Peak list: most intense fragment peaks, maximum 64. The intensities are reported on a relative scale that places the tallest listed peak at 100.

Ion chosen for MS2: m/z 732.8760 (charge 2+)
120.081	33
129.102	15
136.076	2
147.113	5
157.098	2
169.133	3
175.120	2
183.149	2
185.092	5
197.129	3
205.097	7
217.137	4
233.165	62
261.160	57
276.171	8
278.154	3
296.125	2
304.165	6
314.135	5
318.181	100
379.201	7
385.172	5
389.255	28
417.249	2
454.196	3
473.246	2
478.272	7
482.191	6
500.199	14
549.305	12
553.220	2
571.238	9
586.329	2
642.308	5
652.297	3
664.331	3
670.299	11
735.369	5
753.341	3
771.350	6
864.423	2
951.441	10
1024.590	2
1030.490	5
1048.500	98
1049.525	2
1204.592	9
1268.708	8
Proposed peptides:
1. IFGVPSEADAVTMK, 0.99
Modifications: none
Chemical formula: C65H105N15O21S
Precursor error: +3.0 ppm
Matched intensity: 88%
Backbone bonds with an ion: 12 of 13
Residues the ladder does not order: I1-F2
Assigned peaks: 120.08 immonium F | 129.10 y1-H2O | 147.11 y1 | 157.10 GV internal | 169.13 VP-CO internal | 185.09 PS internal | 197.13 VP internal | 205.10 FG internal | 233.17 a2 | 261.16 b2 | 278.15 y2 | 296.13 PSE-H2O internal | 304.17 FGV internal | 314.14 PSE internal | 318.18 b3 | 379.20 y3 | 385.17 PSEA internal | 389.26 a4 | 417.25 b4 | 478.27 y4 | 500.20 PSEAD internal | 549.31 y5 | 571.24 PSEADA internal | 664.33 y6 | 735.37 y7 | 864.42 y8 | 951.44 y9 | 1030.49 y10-H2O | 1048.50 y10 | 1204.59 y12

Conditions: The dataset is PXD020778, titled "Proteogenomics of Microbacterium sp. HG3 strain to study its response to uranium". Species sampled: Microbacterium sp. Peptides were generated by digestion with trypsin. Acquired on Q Exactive HF.